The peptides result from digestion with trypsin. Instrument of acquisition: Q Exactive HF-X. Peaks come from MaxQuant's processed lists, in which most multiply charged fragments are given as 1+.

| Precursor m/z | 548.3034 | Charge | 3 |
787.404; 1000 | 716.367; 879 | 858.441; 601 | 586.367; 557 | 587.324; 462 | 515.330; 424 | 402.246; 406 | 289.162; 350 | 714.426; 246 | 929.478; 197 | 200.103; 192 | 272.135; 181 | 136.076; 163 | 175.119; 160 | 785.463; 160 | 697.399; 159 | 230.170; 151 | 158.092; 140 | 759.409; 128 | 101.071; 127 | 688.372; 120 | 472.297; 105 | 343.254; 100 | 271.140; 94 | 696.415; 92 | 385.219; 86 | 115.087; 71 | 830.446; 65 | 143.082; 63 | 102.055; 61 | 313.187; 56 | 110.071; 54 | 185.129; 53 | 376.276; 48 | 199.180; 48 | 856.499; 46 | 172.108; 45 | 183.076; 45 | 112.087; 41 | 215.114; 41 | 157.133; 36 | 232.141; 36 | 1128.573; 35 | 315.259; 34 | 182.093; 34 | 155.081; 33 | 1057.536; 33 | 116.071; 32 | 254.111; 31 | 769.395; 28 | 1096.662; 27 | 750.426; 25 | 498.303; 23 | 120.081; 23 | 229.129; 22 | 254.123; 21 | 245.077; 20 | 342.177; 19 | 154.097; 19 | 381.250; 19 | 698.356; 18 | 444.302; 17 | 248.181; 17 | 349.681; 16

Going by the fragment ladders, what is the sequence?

The precursor is at m/z 548.3034, its charge is 3+, and its neutral mass is 1641.888 Da.

Reading from the C-terminal end, the y series starts at water plus a proton (19.018):
y1 175.119: +156.101 = R
y2 232.141: +57.022 = G
y3 289.162: +57.021 = G
y4 402.246: +113.084 = L/I
y5 515.330: +113.084 = L/I
y6 586.367: +71.037 = A
y7 714.426: +128.059 = Q
y8 785.463: +71.037 = A
y9 856.499: +71.036 = A
How far from the last y ion to MH+? 786.40 = an unresolved gap

Reading the b ions from the N-terminus, with a proton (1.007) as the start:
b1 343.254: +342.247 = L/I with the terminal +229.16
b2 472.297: +129.043 = E
b3 587.324: +115.027 = D
b4 716.367: +129.043 = E
b5 787.404: +71.037 = A
b6 858.441: +71.037 = A
b7 929.478: +71.037 = A
b8 1057.536: +128.058 = Q
b9 1128.573: +71.037 = A

The matched peptide is [+229.1629]-LEDEAAAQALIGGR, calculated mass 1641.889 Da. Telling L from I takes more than these masses.

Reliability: 99%
Peak identities:
101.07,immonium Q
102.06,immonium E
112.09,immonium R-NH3
115.09,int AA-CO
143.08,int AA
157.13,int AL-CO
158.09,y1-NH3+
172.11,int AQ-CO
175.12,y1+
185.13,int AL
200.10,int AQ
215.11,y2-NH3+
230.17,intact tag
232.14,y2+
245.08,int ED
271.14,int AAQ
272.14,y3-NH3+
289.16,y3+
313.19,int QAL
315.26,a1+
342.18,int AAAQ
343.25,b1+
385.22,y4-NH3+
402.25,y4+
444.30,a2+
472.30,b2+
498.30,y5-NH3+
515.33,y5+
586.37,y6+
587.32,b3+
688.37,a4+
697.40,y7-NH3+
698.36,b4-H2O+
714.43,y7+
716.37,b4+
759.41,a5+
769.40,b5-H2O+
785.46,y8+
787.40,b5+
830.45,a6+
856.50,y9+
858.44,b6+
929.48,b7+
1057.54,b8+
1128.57,b9+